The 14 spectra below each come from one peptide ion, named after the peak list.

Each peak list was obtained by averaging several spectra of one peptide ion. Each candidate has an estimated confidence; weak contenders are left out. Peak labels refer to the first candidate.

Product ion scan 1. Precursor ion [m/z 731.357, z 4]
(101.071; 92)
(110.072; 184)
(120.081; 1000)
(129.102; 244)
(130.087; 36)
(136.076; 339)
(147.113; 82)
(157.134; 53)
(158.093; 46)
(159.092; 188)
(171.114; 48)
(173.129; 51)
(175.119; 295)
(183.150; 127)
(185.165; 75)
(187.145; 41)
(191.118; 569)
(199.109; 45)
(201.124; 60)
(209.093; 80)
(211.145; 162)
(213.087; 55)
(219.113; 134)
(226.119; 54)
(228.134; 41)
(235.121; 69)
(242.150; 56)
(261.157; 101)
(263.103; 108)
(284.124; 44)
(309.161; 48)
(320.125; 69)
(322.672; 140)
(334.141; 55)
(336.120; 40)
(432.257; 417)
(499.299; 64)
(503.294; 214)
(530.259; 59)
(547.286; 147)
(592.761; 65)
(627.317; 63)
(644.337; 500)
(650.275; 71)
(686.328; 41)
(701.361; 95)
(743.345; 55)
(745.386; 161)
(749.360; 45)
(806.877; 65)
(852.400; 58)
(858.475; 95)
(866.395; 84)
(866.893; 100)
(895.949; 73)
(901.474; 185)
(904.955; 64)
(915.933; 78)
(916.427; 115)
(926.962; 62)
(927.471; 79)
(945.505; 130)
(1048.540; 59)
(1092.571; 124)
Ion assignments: F immonium 120.081, a2 191.118, y6 644.337, y4 432.257, Y immonium 136.076, y1 175.119, W immonium 159.092, y7 745.386, y5 547.286, y6++ 322.672, b2 219.113, y9 945.505, y10 1092.571, b16++ M+1 916.427, internal FD 263.103, b15++ M+1 866.893, y8 858.475, Q immonium 101.071, b15++ 866.395, b16++ 915.933, internal FDG 320.125, y6-NH3 627.317, internal SI 201.124, y5-NH3 530.259, internal QI 242.150, internal PD 213.087, b3 334.141, internal PQ 226.119, internal SI-CO 173.129, internal TP-CO 171.114, y1-NH3 158.093, internal TP 199.109, internal PDA 284.124, internal DGY 336.120
Interpretation: AFDGYWGTKPQIDTLVFSITPDASVR, carrying a potassium ion in place of a proton (+37.956 Da) at an undetermined site, 0.90
Protein: Dipeptide-binding protein (dppA, P23847); Position in protein: 228-253

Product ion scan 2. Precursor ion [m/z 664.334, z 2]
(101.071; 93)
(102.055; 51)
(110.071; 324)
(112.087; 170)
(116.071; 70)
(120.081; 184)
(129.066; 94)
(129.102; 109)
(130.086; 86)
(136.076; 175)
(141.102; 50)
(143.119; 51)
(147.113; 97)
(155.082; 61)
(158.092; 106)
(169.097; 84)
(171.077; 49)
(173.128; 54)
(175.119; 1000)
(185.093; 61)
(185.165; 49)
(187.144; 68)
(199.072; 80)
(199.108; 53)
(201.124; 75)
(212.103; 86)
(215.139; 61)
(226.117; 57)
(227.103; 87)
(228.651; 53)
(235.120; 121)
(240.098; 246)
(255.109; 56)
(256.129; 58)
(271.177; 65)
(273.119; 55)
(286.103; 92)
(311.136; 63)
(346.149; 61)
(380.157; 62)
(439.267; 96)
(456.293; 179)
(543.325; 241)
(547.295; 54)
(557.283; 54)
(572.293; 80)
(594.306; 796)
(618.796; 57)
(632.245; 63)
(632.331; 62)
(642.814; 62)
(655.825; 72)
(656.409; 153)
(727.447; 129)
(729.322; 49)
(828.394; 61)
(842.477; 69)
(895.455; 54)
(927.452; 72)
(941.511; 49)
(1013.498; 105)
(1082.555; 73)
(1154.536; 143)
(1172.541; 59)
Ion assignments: y1 175.119, b2-H2O 240.098, y5 543.325, y4 456.293, R-NH3 immonium 112.087, y6 656.409, y7 727.447, y1-NH3 158.092, y4-NH3 439.267, Q immonium 101.071, prec-NH3++ 655.825, y8 842.477, y2-NH3 271.177, internal SPA 256.129, a1 102.055
Interpretation: EQNNDALSPAIR, 0.99
Protein: Dihydrolipoyllysine-residue succinyltransferase component of 2-oxoglutarate dehydrogenase complex (sucB, P0AFG6); Position in protein: 108-119

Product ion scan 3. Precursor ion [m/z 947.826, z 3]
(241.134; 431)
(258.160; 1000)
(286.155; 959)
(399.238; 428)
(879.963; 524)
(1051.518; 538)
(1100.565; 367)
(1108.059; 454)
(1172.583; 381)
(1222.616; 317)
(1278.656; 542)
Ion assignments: a2 258.160, b2 286.155, y23++ 1278.656, y19++ 1051.518, y15++ 879.963, y20++ 1108.059, b3 399.238, y21++ 1172.583, y9 1100.565
Interpretation: WVLVELGGNDGLRGFQPQQTEQTLR, 0.90
Protein: Thioesterase 1/protease 1/lysophospholipase L1 (tesA, P0ADA1); Position in protein: 91-115

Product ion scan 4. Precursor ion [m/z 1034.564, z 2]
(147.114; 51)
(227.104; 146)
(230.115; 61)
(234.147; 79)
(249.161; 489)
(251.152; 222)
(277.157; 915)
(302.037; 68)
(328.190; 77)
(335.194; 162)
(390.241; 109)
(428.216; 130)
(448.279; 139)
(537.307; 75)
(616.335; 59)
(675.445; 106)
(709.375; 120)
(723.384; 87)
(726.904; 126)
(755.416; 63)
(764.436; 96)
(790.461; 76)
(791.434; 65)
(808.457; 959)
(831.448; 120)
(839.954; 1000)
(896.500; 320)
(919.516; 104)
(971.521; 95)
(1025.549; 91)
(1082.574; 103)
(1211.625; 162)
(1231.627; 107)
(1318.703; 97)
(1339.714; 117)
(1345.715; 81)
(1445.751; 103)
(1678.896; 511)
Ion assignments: y14++ 839.954, b2 277.157, y14 1678.896, a2 249.161, y15++ 896.500, y10 1211.625, y3 335.194, internal PE 227.104, y4 448.279, y12++ 726.904, y14-NH3++ 831.448, y11 1339.714, b3 390.241, y6 675.445, y8 919.516, y9 1082.574, y2 234.147, y13++ 791.434, b5 616.335, y1 147.114
Interpretation: YIIPELKEYEDKVLTSK, 0.99
Protein: DNA mismatch repair protein MutS (mutS, P23909); Position in protein: 501-517

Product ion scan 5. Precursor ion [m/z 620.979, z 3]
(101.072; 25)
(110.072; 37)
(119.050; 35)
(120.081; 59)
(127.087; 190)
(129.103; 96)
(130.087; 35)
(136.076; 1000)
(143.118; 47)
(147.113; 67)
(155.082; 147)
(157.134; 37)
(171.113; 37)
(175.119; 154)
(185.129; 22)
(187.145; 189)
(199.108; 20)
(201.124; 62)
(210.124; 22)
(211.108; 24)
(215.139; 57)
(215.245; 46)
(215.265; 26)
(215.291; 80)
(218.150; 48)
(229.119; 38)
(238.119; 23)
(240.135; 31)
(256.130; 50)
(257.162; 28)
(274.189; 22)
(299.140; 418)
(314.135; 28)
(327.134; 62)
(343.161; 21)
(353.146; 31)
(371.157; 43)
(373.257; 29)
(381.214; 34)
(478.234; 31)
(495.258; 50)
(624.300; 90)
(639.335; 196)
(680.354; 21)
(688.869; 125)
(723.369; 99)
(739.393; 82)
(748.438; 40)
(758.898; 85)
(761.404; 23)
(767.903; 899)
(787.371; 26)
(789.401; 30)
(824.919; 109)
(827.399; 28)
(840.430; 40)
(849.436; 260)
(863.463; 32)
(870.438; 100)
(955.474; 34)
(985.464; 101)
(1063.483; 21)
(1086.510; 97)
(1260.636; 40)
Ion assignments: Y immonium 136.076, y14++ 767.903, a2 299.140, y15++ 849.436, y11++ 639.335, y1 175.119, y12++ 688.869, y14-H2O++ 758.898, y13++ 739.393, internal TV 201.124, b2 327.134, F immonium 120.081, y6 748.438, y11-NH3 1260.636, y15-H2O++ 840.430, y7 863.463, y3 373.257, y2-NH3 257.162, y2 274.189, y12-NH3++ 680.354
Interpretation: YYGTVGSNRDEFVVVR, 0.99
Protein: Respiratory nitrate reductase 1 alpha chain (narG, P09152); Position in protein: 1211-1226

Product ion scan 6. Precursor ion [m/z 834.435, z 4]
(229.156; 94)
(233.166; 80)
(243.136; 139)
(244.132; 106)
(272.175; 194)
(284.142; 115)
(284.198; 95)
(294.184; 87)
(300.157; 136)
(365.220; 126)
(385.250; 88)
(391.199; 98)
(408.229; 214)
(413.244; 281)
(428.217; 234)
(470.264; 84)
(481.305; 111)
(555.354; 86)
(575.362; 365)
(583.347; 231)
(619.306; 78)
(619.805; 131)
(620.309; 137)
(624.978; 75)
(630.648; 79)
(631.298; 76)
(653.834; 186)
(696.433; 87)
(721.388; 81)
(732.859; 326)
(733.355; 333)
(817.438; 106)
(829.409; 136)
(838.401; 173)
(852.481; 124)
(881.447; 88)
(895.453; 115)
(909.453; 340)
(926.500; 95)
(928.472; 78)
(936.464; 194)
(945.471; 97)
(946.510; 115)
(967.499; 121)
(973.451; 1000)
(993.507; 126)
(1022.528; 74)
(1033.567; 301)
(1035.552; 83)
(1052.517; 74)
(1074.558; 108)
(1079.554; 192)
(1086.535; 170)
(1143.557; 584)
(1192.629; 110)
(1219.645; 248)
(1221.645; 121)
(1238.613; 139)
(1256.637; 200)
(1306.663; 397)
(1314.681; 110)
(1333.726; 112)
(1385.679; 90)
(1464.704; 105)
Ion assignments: y5 575.362, b13++ M+1 733.355, b13++ 732.859, y9 1033.567, y10 1219.645, b17-H2O++ 936.464, b15++ 838.401, b11 1238.613, b11++ M+1 620.309, b15-H2O++ 829.409, b11++ 619.805, b18-NH3++ 993.507, y3 365.220, b13 1464.704, b17++ 945.471, y2 294.184, b17+++ 630.648, b9-H2O 1052.517
Interpretation: YLHTLHTM[Oxidation]GPAPEPNLTILWSEELPIAFK, 0.90
Protein: PFL-like enzyme TdcE (tdcE, P42632); Position in protein: 361-389

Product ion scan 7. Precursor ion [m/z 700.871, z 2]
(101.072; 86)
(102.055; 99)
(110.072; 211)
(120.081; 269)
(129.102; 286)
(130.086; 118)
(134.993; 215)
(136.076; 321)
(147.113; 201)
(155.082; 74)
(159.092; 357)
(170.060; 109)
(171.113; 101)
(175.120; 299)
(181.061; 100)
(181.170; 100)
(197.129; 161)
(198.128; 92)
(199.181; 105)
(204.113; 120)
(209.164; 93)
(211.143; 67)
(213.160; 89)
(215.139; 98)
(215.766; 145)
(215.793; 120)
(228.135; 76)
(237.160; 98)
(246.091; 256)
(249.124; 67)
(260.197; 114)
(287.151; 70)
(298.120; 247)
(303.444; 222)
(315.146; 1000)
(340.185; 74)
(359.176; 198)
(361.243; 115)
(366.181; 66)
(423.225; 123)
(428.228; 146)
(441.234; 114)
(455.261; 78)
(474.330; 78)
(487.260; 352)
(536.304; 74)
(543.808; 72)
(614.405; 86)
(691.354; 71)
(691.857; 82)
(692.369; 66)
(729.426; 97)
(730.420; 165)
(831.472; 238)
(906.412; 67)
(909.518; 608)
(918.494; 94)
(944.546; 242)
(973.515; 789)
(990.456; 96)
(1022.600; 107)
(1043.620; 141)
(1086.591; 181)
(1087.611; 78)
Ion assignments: b2 315.146, y9 973.515, y9-CH4SO 909.518, W immonium 159.092, y9++ 487.260, y1 175.120, b2-NH3 298.120, y10 1086.591, b3 428.228, y10-CH4SO 1022.600, y7 729.426, y6 614.405, Q immonium 101.072, prec-H2O++ 691.857, y9-CH4SO++ 455.261, y10 M+1 1087.611, internal AGV 228.135, y10++ 543.808, a2 287.151, prec-NH3++ 692.369
Interpretation: WQIPM[Oxidation]DAGVVLR, 0.90
Protein: o-succinylbenzoate synthase (menC, P29208); Position in protein: 9-20

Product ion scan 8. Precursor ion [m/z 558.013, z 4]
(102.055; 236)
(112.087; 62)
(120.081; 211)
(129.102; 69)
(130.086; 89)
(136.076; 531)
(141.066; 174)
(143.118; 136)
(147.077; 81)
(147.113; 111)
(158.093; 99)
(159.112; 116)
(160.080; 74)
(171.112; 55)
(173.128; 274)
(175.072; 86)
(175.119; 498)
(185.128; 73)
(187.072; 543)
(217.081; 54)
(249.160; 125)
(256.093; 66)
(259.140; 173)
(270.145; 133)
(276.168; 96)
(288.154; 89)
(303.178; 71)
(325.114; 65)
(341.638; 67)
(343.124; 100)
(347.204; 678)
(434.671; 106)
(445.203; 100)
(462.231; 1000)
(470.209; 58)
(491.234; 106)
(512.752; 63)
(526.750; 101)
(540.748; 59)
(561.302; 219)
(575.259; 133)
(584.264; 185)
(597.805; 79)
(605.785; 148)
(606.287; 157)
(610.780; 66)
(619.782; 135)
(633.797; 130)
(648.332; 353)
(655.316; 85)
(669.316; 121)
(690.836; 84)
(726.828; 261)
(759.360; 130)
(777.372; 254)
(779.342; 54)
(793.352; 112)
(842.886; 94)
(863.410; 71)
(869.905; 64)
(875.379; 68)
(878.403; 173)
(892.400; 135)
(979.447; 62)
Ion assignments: y4 462.231, y3 347.204, b2 187.072, y1 175.119, y6 648.332, y7 777.372, E immonium 102.055, y5 561.302, y17++ 878.403, y2-NH3 259.140, internal AV-CO 143.118, y8 892.400, internal SSI-H2O 270.145, y7-H2O 759.360, y15++ 793.352, y4-NH3 445.203, b4-H2O 343.124, y1-NH3 158.093, y2 276.168, y16++ 842.886, internal SSI 288.154, internal SS 175.072, internal SS-CO 147.077, internal IA 185.128, y8-NH3 875.379, b3-H2O 256.093, y17-NH3++ 869.905, R-NH3 immonium 112.087, internal AV 171.112, internal ES 217.081
Interpretation: DASSIAVGEVISAVDESVDATR and a potassium ion in place of a proton (+37.956 Da), position not fixed by the fragments, 0.99
Protein: HTH-type transcriptional regulator IscR (iscR, P0AGK8); Position in protein: 70-91

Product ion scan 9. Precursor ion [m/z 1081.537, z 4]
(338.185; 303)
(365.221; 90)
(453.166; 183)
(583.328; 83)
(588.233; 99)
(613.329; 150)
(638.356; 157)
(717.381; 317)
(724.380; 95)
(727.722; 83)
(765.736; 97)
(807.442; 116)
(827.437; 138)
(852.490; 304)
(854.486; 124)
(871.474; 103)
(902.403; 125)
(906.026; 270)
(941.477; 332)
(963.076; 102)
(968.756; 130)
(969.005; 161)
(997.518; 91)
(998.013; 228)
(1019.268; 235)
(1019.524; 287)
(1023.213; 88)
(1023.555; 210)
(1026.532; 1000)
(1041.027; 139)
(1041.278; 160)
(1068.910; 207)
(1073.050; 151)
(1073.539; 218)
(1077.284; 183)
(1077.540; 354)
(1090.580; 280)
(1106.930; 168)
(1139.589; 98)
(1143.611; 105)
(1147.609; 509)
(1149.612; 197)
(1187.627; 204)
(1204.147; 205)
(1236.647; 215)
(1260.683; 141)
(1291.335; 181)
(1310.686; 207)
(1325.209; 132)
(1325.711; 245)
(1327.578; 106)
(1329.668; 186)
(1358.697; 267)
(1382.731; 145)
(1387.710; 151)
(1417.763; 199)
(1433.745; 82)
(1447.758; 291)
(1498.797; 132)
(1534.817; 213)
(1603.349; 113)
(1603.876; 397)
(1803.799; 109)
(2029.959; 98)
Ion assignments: y17++ 1026.532, y19++ 1147.609, prec-NH3++++ M+1 1077.540, y15++ 941.477, y11++ 717.381, y2 338.185, y8 1090.580, y22++ M+1 1325.711, y16++ 998.013, y8-NH3 1073.539, y31+++ 1236.647, y26+++ M+1 1023.555, y27+++ 1068.910, y20++ 1204.147, y30+++ 1187.627, b23-H2O++ 1329.668, prec-NH3++++ 1077.284, b4 453.166, y21++ 1260.683, y22++ 1325.209, y25++ 1498.797, b15++ 902.403, b15 1803.799, b11 1327.578, b17 2029.959, y26+++ 1023.213, y11 1433.745
Interpretation: YSSDYFDQLHAYAIELINKGLAYVDELTPEQIREYR, 0.90
Protein: Glutamine--tRNA ligase (glnS, P00962); Position in protein: 99-134

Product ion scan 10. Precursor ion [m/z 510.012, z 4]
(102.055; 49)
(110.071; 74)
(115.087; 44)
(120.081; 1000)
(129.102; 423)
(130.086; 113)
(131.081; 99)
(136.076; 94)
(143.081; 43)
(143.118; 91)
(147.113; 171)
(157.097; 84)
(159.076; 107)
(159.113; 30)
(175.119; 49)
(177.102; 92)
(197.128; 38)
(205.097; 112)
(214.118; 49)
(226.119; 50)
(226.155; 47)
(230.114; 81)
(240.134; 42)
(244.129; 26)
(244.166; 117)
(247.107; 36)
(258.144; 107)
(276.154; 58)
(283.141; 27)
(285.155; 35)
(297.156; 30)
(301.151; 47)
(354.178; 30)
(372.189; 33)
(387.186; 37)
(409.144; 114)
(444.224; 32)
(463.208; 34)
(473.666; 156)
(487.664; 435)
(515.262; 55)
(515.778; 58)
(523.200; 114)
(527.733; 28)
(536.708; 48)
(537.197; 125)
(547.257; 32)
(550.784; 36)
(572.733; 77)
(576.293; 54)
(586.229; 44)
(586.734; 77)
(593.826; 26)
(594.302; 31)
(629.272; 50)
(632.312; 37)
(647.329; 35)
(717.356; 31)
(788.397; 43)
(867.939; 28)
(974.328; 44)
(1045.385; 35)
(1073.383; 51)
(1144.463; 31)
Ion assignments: F immonium 120.081, y1-H2O 129.102, y1 147.113, y1-NH3 130.086, b2 205.097, y2-H2O 258.144, a2 177.102, internal SAA 230.114, y2 276.154, b6-H2O 515.262, internal AGP 226.119, E immonium 102.055, internal AAA 214.118, internal SAAA 301.151, y17++ 788.397, y13++ 632.312, internal AAAA 285.155, y11++ 547.257, b5-H2O 444.224, y15++ 717.356, internal AAGP 297.156, internal GVS 244.129
Interpretation: FGVSAAAAVAVAAGPVEAAEEK and a sodium ion in place of a proton (+21.982 Da), position not fixed by the fragments, 0.90
Protein: Large ribosomal subunit protein bL12 (rplL, P0A7K2); Position in protein: 31-52

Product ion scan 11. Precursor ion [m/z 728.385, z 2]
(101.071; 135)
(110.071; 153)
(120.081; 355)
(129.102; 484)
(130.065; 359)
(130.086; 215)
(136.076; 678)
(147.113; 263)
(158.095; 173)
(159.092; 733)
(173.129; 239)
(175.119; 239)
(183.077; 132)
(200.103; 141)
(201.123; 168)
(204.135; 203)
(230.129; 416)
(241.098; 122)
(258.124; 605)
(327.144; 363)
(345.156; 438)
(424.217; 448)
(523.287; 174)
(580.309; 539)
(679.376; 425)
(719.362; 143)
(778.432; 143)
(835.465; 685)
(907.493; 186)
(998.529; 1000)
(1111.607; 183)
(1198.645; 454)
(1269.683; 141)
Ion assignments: y10 998.529, W immonium 159.092, y9 835.465, Y immonium 136.076, b2 258.124, y6 580.309, y1-H2O 129.102, y12 1198.645, y4 424.217, b3 345.156, y7 679.376, a2 230.129, b3-H2O 327.144, y1 147.113, internal SI-CO 173.129, y1-NH3 130.086, y2 204.135, y11 1111.607, y5 523.287, internal SI 201.123, y13 1269.683
Interpretation: WASIYGVVGVGYGK, 0.99
Protein: Outer membrane protein X (ompX, P0A917); Position in protein: 99-112

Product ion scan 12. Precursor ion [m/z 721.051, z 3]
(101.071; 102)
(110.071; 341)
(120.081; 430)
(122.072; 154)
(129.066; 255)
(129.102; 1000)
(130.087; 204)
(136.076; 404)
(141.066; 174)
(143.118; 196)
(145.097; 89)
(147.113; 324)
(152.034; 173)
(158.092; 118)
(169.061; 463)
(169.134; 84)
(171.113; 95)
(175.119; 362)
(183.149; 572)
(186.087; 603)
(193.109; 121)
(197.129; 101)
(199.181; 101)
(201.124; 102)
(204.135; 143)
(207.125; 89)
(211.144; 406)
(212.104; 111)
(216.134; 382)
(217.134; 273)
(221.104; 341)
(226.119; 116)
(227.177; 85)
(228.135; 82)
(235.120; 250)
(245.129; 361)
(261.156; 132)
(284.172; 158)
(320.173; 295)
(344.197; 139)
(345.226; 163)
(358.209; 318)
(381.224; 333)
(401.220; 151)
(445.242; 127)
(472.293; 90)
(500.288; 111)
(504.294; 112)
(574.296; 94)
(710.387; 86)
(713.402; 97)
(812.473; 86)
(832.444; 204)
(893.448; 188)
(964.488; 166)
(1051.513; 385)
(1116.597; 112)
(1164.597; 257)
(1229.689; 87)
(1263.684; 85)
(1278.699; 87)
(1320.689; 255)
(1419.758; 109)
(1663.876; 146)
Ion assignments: b2 186.087, b2-NH3 169.061, F immonium 120.081, y11 1051.513, y12 1164.597, y14 1320.689, y17++ 832.444, y9 893.448, y10 964.488, internal PFVG 401.220, y17 1663.876, internal PFV 344.197, a2 158.092, internal PFVGV 500.288, y15 1419.758, Q immonium 101.071, y12-NH3++ 574.296, internal KPFV 472.293, y15++ 710.387, y13 1263.684
Interpretation: GQPSKPFVGVLSAGINAASPNK + a sodium ion in place of a proton (+21.982 Da) (site open), 0.90
Protein: Maltose/maltodextrin-binding periplasmic protein (malE, P0AEX9); Position in protein: 278-299

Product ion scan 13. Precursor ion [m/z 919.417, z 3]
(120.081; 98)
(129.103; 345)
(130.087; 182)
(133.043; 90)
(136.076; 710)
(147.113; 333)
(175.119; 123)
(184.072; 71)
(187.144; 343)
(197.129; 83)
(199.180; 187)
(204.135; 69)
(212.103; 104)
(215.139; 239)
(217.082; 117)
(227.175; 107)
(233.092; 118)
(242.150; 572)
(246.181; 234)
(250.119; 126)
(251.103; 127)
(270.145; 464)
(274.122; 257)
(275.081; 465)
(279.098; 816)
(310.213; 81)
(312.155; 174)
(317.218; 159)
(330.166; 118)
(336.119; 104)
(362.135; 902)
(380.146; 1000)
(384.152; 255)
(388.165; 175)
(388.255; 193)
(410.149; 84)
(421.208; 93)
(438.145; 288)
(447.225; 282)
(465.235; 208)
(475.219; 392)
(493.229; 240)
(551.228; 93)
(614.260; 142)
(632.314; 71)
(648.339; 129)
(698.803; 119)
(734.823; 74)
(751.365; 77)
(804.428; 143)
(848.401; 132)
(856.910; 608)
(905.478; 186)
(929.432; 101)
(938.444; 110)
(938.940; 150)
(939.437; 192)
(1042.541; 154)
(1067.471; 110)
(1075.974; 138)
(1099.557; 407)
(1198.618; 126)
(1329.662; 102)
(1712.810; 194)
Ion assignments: b3 380.146, b3-H2O 362.135, b2 279.098, Y immonium 136.076, y17++ 856.910, internal AAV 242.150, y11 1099.557, b4-H2O 475.219, y1-H2O 129.103, internal TI-CO 187.144, y1 147.113, internal IC[Carbamidomethyl] 274.122, internal PNGD 384.152, b4 493.229, internal TI 215.139, y2 246.181, a4 465.235, y17 1712.810, y4 388.255, y18++ M+2 939.437, internal II-CO 199.180, y9 905.478, y1-NH3 130.087, internal DTI-H2O 312.155, y3 317.218, y10 1042.541, y18++ M+1 938.940, y8 804.428, internal PNGDMV 614.260, y20++ 1075.974, y17-NH3++ 848.401, y6 648.339, a2 251.103, y12 1198.618, internal DTI 330.166, internal DT 217.082, y18++ 938.444, internal II 227.175, internal PN 212.103, y13 1329.662, y18-H2O++ 929.432, C(cam) immonium 133.043, internal TI-H2O 197.129, y15++ 751.365
Interpretation: YDTIIC[Carbamidomethyl]N[Deamidated]YPNGDMVGHTGVMEAAVK, 0.95
Protein: 2,3-bisphosphoglycerate-independent phosphoglycerate mutase (gpmI, P37689); Position in protein: 392-416

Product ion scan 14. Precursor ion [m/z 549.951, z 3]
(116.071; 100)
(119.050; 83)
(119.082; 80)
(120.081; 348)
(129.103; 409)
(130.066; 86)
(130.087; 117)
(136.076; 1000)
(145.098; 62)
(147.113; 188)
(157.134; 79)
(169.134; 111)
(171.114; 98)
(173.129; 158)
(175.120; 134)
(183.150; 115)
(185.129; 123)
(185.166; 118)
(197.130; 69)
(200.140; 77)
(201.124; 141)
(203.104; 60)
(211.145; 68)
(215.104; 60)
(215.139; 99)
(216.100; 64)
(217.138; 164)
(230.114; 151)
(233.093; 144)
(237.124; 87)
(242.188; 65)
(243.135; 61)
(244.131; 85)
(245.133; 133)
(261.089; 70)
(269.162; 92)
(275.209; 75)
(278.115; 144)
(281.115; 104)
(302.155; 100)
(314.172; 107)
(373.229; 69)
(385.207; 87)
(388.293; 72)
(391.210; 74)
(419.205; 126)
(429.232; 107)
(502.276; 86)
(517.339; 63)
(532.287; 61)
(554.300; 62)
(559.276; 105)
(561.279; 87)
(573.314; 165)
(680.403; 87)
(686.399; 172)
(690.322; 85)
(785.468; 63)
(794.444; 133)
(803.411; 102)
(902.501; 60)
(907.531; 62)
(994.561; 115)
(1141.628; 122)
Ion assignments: Y immonium 136.076, y1-H2O 129.103, F immonium 120.081, y1 147.113, b2 278.115, y6 794.444, y9 1141.628, y1-NH3 130.087, y8 994.561, y5 680.403, y2 275.209, y3 388.293, b2-NH3 261.089, y4 517.339, y7 907.531
Interpretation: YNTQFSLNYELKK, 0.99

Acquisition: Derived from Escherichia coli. Note that fragmentation was by HCD.